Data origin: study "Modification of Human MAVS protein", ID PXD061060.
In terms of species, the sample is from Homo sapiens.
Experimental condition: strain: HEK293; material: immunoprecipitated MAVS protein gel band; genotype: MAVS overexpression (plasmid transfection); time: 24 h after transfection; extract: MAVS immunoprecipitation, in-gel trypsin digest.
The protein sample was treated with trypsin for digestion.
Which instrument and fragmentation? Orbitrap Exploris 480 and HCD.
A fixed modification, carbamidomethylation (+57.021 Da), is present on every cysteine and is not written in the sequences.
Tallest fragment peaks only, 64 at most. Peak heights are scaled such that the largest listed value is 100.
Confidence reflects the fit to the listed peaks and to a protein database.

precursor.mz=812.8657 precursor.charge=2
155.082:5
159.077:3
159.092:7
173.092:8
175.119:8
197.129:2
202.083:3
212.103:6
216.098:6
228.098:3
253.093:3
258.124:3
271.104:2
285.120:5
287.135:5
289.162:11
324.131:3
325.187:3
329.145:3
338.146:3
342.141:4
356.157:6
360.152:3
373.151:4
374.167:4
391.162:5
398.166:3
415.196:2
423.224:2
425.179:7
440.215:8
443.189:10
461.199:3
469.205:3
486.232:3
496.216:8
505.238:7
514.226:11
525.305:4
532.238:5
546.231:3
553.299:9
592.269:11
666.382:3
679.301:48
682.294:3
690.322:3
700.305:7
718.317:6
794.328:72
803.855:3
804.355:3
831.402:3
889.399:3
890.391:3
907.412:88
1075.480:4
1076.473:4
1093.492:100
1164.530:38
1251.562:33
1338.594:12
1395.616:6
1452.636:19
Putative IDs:
1. ATGGSSAWLDSSSENR - 0.99
Mods: none; Elemental formula: C65H101N21O28; Precursor error: +2.7 ppm; Intensity explained: 86%; Backbone bonds with an ion: 13 of 15; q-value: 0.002; Protein: Mitochondrial antiviral-signaling protein (MAVS, Q7Z434); Taxon: Homo sapiens; Termini: one end was not made by the enzyme; Stretches of unproven order: A1-T2, S13-E14
Peak labels:
mz,ion
175.119,y1+
289.162,y2+
505.238,y4+
592.269,y5+
679.301,y6+
794.328,y7+
907.412,y8+
1093.492,y9+
1164.530,y10+
1251.562,y11+
1338.594,y12+
1395.616,y13+
1452.636,y14+
173.092,b2+
287.135,b4+
374.167,b5+
461.199,b6+
532.238,b7+
718.317,b8+
831.402,b9+
889.399,y8-H2O+
890.391,y8-NH3+
1075.480,y9-H2O+
1076.473,y9-NH3+
155.082,b2-H2O+
212.103,b3-H2O+
356.157,b5-H2O+
443.189,b6-H2O+
514.226,b7-H2O+
700.305,b8-H2O+
690.322,a8+
803.855,parent-H2O++
804.355,parent-NH3++
159.077,int(TG)
202.083,int(GGS)
216.098,int(TGG)
258.124,int(AW)
415.196,int(WLD)
486.232,int(AWLD)
159.092,imm. W